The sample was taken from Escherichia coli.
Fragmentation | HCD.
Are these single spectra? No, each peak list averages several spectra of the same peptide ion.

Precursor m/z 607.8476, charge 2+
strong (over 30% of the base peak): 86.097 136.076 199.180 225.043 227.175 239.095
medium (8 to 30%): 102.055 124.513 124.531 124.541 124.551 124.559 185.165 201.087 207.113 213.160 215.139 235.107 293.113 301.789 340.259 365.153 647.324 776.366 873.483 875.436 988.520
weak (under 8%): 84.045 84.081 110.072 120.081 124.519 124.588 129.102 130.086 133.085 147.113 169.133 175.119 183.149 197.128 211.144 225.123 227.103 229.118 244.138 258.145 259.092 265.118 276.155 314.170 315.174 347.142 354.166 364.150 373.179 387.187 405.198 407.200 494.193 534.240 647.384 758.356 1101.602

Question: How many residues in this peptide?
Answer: 10 residues.

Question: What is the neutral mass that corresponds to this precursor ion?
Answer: Result 1213.681 Da; calc: (m/z − 1.00728) × 2.

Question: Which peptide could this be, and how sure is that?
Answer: LLLVELEEEK
Confidence: almost certain

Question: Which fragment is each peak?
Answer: 84.045 (imm. E-H2O), 84.081 (imm. K-NH3), 86.097 (imm. L/I), 102.055 (imm. E), 129.102 (y1-H2O+), 130.086 (y1-NH3+), 147.113 (y1+), 185.165 (LV-CO internal), 199.180 (a2+), 213.160 (LV internal), 227.175 (b2+), 229.118 (VE internal), 258.145 (y2-H2O+), 259.092 (EE internal), 276.155 (y2+), 340.259 (b3+), 387.187 (y3-H2O+), 405.198 (y3+), 534.240 (y4+), 647.324 (y5+), 758.356 (y6-H2O+), 776.366 (y6+), 875.436 (y7+), 988.520 (y8+), 1101.602 (y9+)

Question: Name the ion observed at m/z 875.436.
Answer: The signal at m/z 875.436 is annotated y7+: the last 7 residues (VELEEEK), charge 1+.

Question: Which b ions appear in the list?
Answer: b2 and b3.

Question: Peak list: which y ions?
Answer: y1, y2, y3, y4, y5, y6, y7, y8 and y9.